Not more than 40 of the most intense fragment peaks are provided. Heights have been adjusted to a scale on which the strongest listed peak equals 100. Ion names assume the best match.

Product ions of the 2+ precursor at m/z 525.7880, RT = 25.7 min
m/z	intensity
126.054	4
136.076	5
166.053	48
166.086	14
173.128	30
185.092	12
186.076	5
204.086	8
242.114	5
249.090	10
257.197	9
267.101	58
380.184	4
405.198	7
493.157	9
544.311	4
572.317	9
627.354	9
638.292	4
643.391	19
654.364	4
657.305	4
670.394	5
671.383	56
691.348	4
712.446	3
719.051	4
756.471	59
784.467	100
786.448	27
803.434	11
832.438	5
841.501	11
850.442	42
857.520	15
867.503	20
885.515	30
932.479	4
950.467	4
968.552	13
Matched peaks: y1 +M[Oxidation] 166.053 | y2 +T 267.101 | y3 +I 380.184 | y7 850.442 | b5 572.317 | b6 +V 671.383 | b7 +I 784.467 | b8 +T 885.515 | y2-H2O 249.090 | y7-CH4SO 786.448 | y7-H2O 832.438 | y8-NH3 932.479 | b8-H2O 867.503 | a2 173.128 | a6 643.391 | a7 756.471 | a8 857.520
Candidates, best first: {"TVNRTVITM[Oxidation]": "99%"}
PTMs: oxidation on M9
Molecular formula: C43H79N13O15S
Calculated monoisotopic mass: 1049.5539 Da
Order not fixed by the main ion series: T1-V2, N3-T5

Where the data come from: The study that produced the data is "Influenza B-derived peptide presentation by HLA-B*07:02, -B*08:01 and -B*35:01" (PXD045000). Source species: Homo sapiens. No enzymatic digestion preceded the measurement of these peptides. The instrument in this experiment was Q Exactive.